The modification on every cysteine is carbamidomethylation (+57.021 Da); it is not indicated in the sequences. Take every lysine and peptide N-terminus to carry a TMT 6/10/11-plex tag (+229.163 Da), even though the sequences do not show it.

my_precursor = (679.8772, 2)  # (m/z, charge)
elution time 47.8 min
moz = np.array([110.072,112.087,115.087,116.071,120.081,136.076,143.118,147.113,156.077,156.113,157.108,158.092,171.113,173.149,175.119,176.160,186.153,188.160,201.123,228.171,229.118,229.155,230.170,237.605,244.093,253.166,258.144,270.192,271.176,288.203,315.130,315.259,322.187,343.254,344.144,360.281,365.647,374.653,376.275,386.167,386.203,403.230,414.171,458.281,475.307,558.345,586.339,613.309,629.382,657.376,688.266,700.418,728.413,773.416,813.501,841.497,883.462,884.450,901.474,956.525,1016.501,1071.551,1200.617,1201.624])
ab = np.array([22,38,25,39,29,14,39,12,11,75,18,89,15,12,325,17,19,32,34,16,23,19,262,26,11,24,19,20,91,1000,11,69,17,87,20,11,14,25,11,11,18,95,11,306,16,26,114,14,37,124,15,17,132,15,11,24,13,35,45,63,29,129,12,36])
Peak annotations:
- 288.203: y2
- 175.119: y1
- 458.281: b2
- 230.170: cleaved tag
- 728.413: b5
- 1071.551: b8
- 657.376: b4
- 586.339: b3
- 403.230: y3
- 271.176: y2-NH3
- 158.092: y1-NH3
- 343.254: b1
- 315.259: a1
- 956.525: b7
- 901.474: y8
- 112.087: immonium R-NH3
- 629.382: a4
- 884.450: y8-NH3
- 201.123: internal LD-CO
- 1016.501: y9
- 558.345: a3
- 841.497: b6
- 229.118: internal LD
- 270.192: y2-H2O
- 344.144: internal LDD
- 157.108: y1-H2O
- 386.203: y3-NH3
- 700.418: a5
- 773.416: y7
- 883.462: y8-H2O
- 386.167: internal DQAA
- 813.501: a6
- 315.130: internal DQA
- 244.093: internal DQ
Candidate sequences:
1. LDQAALDDLR, probability 99%
Molecular formula: C55[13C]4H100N15[15N]O20 | Calculated mass: 1357.7404 Da | Error: -0.4 ppm | Precursor neutral mass: 1357.740 Da | Order taken from the database: none

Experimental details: The specimen is from Mus musculus. Experimental condition: strain: C57BL/6 background; material: tibialis anterior muscle; health: mixed: healthy and Duchenne muscular dystrophy models; time: 16 weeks of age; multiplexed genotypes: wild type, mdx, mdx52 (3 mice each); fraction: IEF fraction 08. Peptides were produced with trypsin as the protease. Run on Q Exactive, fragmented with HCD.